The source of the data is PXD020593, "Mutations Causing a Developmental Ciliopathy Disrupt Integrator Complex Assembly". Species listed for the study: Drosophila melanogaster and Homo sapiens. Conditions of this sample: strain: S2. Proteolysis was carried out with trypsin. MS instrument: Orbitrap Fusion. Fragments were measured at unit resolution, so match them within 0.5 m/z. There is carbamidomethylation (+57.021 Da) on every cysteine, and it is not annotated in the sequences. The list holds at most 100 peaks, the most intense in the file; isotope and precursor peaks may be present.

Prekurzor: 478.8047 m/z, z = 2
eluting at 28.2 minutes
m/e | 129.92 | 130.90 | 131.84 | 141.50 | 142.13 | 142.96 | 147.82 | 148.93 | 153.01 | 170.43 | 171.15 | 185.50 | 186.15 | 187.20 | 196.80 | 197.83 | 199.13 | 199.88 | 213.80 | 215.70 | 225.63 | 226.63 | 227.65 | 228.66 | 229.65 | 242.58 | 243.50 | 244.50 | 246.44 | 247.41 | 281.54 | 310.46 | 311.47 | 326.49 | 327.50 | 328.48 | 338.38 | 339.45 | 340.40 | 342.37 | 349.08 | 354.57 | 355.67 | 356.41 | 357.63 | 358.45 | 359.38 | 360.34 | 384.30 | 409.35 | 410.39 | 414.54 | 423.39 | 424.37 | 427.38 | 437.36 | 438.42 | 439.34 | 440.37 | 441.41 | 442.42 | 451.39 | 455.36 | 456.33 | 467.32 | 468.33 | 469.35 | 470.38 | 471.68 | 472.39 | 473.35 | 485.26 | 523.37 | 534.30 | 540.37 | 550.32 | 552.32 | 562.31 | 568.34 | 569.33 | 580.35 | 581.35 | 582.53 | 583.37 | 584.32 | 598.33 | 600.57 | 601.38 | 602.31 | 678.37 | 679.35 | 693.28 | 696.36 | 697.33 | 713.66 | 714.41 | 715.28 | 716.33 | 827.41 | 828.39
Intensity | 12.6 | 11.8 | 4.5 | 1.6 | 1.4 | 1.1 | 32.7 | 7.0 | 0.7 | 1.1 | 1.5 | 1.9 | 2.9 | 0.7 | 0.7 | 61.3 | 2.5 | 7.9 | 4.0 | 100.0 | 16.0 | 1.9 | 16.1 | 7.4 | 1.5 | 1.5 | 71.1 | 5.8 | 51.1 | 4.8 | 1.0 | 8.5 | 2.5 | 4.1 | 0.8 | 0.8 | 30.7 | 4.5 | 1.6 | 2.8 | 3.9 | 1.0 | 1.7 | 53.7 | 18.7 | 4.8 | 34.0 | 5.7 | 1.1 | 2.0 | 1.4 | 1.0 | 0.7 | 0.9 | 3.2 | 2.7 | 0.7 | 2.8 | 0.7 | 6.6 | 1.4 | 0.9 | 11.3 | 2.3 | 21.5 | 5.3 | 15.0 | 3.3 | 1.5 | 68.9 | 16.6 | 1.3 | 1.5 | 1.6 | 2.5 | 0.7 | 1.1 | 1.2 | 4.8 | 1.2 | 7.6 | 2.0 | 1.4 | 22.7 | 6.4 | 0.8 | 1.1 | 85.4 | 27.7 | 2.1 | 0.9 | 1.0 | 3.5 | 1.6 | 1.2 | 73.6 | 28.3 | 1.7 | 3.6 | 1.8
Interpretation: ELLELLVK
Reliability: highly likely, 90%
Elemental formula: C45H81N9O13
Theoretical neutral mass: 955.5954 Da
Share of listed intensity explained: 52%
Cleavages seen: 5 of 7
Observed mass: 955.595 Da
Stretches of unproven order: E1-L2, V7-K8
Peak identities: 601.38 y5 | 714.41 y6 | 472.39 y4 | 356.41 b3 | 246.44 y2 | 359.38 y3 | 338.38 b3-18 | 715.28 y6 iso1 | 602.31 y5 iso1 | 583.37 y5-18 | 467.32 b4-18 | 473.35 y4 iso1 | 455.36 y4-17 | 580.35 b5-18 | 584.32 y5-18 iso1 | 360.34 y3 iso1 | 468.33 b4-18 iso1 | 342.37 y3-17 | 456.33 y4-17 iso1 | 581.35 b5-18 iso1